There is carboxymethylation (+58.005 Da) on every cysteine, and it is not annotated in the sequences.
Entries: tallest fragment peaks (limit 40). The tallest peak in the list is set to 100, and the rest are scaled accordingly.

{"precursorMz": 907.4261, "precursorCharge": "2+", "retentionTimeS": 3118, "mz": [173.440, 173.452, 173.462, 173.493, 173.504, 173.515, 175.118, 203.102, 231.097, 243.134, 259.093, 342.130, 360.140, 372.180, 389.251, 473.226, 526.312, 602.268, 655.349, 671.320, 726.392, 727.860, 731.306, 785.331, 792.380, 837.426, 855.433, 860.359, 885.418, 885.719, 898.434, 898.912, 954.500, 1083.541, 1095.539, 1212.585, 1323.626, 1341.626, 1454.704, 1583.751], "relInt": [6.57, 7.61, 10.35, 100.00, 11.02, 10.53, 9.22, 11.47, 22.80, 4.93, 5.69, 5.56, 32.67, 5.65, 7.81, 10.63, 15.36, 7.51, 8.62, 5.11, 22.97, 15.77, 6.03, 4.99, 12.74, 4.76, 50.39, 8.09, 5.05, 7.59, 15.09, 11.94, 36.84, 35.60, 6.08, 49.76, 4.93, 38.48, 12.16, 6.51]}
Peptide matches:
#1 TEELEEEVEAEHTLR | near certain
Formula: C75H120N20O32
Share of listed intensity explained: 71%
Bonds covered: 12 of 14
Order not shown by the fragments: T1-E2, T13-L14
Peak labels: y1 +R (175.118); y3 +TL (389.251); y4 +H (526.312); y5 +E (655.349); y6 +A (726.392); y7 +E (855.433); y8 +V (954.500); y9 +E (1083.541); y10 +E (1212.585); y11 +E (1341.626); y11 2+ (671.320); y12 +L (1454.704); y12 2+ (727.860); y13 +E (1583.751); y13 2+ (792.380); b2 +TE (231.097); b3 +E (360.140); b4 +L (473.226); b5 +E (602.268); b6 +E (731.306); b7 +E (860.359); y7-H2O (837.426); y11-H2O (1323.626); b3-H2O (342.130); a2 (203.102); precursor-NH3 2+ (898.912); internal EL (243.134); internal EE (259.093)

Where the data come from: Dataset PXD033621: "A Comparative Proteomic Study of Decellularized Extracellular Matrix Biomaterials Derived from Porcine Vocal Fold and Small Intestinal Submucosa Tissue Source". This one is from Sus scrofa. The sample: material: vocal fold; treatment: native (not decellularized). Digestion of the proteins employed trypsin. Spectra were acquired on Orbitrap Fusion.